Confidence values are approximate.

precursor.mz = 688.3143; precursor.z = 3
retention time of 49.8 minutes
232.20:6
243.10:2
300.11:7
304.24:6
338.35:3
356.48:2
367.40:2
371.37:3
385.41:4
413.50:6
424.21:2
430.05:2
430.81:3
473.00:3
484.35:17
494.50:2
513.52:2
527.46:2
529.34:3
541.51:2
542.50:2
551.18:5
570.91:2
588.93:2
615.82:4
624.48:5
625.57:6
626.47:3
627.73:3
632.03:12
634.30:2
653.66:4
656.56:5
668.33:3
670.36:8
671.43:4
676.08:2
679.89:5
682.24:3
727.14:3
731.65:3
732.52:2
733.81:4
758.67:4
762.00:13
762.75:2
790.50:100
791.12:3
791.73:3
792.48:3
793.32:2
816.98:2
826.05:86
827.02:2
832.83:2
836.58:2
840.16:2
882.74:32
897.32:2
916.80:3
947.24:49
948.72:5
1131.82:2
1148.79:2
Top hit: no confident match
Precursor neutral mass: 2061.921 Da

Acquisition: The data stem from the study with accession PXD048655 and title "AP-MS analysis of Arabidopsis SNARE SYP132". Source species: Arabidopsis thaliana. The study identifies proteins that associate with the Arabidopsis plasma membrane SNARE SYP132. GFP-SYP132 and the control GPI-GFP were immunoprecipitated with GFP-trap from purified plasma membrane fractions, and the co-purified proteins were identified by LC-MS/MS. Sample details: material: plasma membrane fraction, GFP-trap co-immunoprecipitate. Protease used: trypsin. Note that the data were acquired on LTQ Orbitrap Elite with CID fragmentation. Expect fragment mass errors of up to 0.5 m/z.